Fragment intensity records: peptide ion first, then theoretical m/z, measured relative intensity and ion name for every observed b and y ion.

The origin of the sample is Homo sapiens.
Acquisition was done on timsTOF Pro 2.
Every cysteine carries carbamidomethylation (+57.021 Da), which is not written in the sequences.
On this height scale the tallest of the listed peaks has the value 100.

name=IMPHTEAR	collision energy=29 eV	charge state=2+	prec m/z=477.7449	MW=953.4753
|| mz || rel_int || Annotation ||
|| 246.156 || 31 || y2 ||
|| 476.246 || 45 || y4 ||
|| 613.305 || 44 || y5 ||
|| 710.358 || 100 || y6 ||
|| 841.398 || 20 || y7 ||

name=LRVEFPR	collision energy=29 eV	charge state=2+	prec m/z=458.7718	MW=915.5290
|| mz || rel_int || Annotation ||
|| 419.240 || 66 || y3 ||
|| 498.303 || 79 || b4 ||
|| 548.283 || 69 || y4 ||
|| 645.372 || 100 || b5 ||
|| 647.351 || 40 || y5 ||

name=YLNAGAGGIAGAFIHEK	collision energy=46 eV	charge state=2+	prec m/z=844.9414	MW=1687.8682
|| mz || rel_int || Annotation ||
|| 276.155 || 34 || y2 ||
|| 277.155 || 34 || b2 ||
|| 391.198 || 39 || b3 ||
|| 413.214 || 41 || y3 ||
|| 462.235 || 45 || b4 ||
|| 519.256 || 33 || b5 ||
|| 526.298 || 100 || y4 ||
|| 590.293 || 42 || b6 ||
|| 673.367 || 72 || y5 ||
|| 704.336 || 65 || b8 ||
|| 744.404 || 40 || y6 ||
|| 801.425 || 32 || y7 ||
|| 817.420 || 44 || b9 ||
|| 872.462 || 83 || y8 ||
|| 888.457 || 24 || b10 ||
|| 985.547 || 34 || y9 ||
|| 1016.516 || 26 || b12 ||
|| 1042.568 || 41 || y10 ||
|| 1099.589 || 50 || y11 ||
|| 1170.627 || 58 || y12 ||
|| 1227.648 || 62 || y13 ||
|| 1298.685 || 37 || y14 ||
|| 1412.728 || 21 || y15 ||
|| 1413.727 || 25 || b15 ||

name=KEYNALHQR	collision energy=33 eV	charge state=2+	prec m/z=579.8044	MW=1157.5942
|| mz || rel_int || Annotation ||
|| 303.178 || 96 || y2 ||
|| 553.320 || 100 || y4 ||
|| 719.372 || 88 || b6 ||
|| 901.464 || 64 || y7 ||
|| 1030.506 || 83 || y8 ||

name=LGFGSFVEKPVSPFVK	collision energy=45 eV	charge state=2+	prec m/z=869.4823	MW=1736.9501
|| mz || rel_int || Annotation ||
|| 490.302 || 27 || y4 ||
|| 609.303 || 100 || b6 ||
|| 708.372 || 75 || b7 ||
|| 773.456 || 57 || y7 ||
|| 1030.593 || 30 || y9 ||

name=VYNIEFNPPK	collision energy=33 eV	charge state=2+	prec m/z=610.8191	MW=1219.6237
|| mz || rel_int || Annotation ||
|| 341.218 || 74 || y3 ||
|| 455.261 || 86 || y4 ||
|| 602.330 || 88 || y5 ||
|| 619.309 || 100 || b5 ||
|| 844.456 || 98 || y7 ||
|| 958.499 || 98 || y8 ||
|| 977.473 || 95 || b8 ||
|| 1121.563 || 51 || y9 ||

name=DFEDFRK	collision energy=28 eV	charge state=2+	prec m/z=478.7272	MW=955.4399
|| mz || rel_int || Annotation ||
|| 392.145 || 100 || b3 ||
|| 450.282 || 84 || y3 ||
|| 565.309 || 66 || y4 ||
|| 694.352 || 73 || y5 ||
|| 841.420 || 90 || y6 ||

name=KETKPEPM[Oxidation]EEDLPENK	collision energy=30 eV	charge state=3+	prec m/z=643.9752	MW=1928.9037
|| mz || rel_int || Annotation ||
|| 359.193 || 41 || b3 ||
|| 609.271 || 100 || y10^2+ ||
|| 715.362 || 24 || y6 ||
|| 722.337 || 76 || b12^2+ ||
|| 835.385 || 13 || b14^2+ ||
|| 836.890 || 59 || y14^2+ ||
|| 844.405 || 37 || y7 ||
|| 892.406 || 46 || b15^2+ ||
|| 901.412 || 61 || y15^2+ ||
|| 973.447 || 51 || y8 ||

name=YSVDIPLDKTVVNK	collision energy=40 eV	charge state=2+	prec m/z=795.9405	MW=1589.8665
|| mz || rel_int || Annotation ||
|| 465.198 || 68 || b4 ||
|| 578.282 || 73 || b5 ||
|| 675.335 || 50 || b6 ||
|| 688.435 || 100 || y6 ||
|| 788.419 || 62 || b7 ||
|| 916.546 || 74 || y8 ||
|| 1013.599 || 76 || y9 ||
|| 1126.683 || 6 || y10 ||
|| 1132.589 || 68 || b10 ||
|| 1241.710 || 57 || y11 ||
|| 1330.725 || 48 || b12 ||

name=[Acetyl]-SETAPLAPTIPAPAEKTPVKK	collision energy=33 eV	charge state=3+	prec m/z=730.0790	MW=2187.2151
|| mz || rel_int || Annotation ||
|| 259.092 || 17 || b2 ||
|| 360.140 || 39 || b3 ||
|| 431.177 || 65 || b4 ||
|| 583.351 || 34 || y11^2+ ||
|| 641.314 || 34 || b6 ||
|| 690.417 || 33 || y13^2+ ||
|| 700.472 || 14 || y6 ||
|| 738.943 || 50 || y14^2+ ||
|| 774.461 || 43 || y15^2+ ||
|| 831.003 || 43 || y16^2+ ||
|| 879.530 || 100 || y17^2+ ||
|| 915.048 || 27 || y18^2+ ||
|| 965.572 || 30 || y19^2+ ||
|| 997.604 || 34 || y9 ||
|| 1030.094 || 47 || y20^2+ ||
|| 1165.694 || 60 || y11 ||

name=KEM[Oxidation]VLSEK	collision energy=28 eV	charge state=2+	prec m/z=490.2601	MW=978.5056
|| mz || rel_int || Annotation ||
|| 258.145 || 48 || b2 ||
|| 276.155 || 39 || y2 ||
|| 405.180 || 25 || b3 ||
|| 476.271 || 55 || y4 ||
|| 504.249 || 70 || b4 ||
|| 575.340 || 82 || y5 ||
|| 617.333 || 39 || b5 ||
|| 704.365 || 68 || b6 ||
|| 722.375 || 69 || y6 ||
|| 833.407 || 58 || b7 ||
|| 851.418 || 100 || y7 ||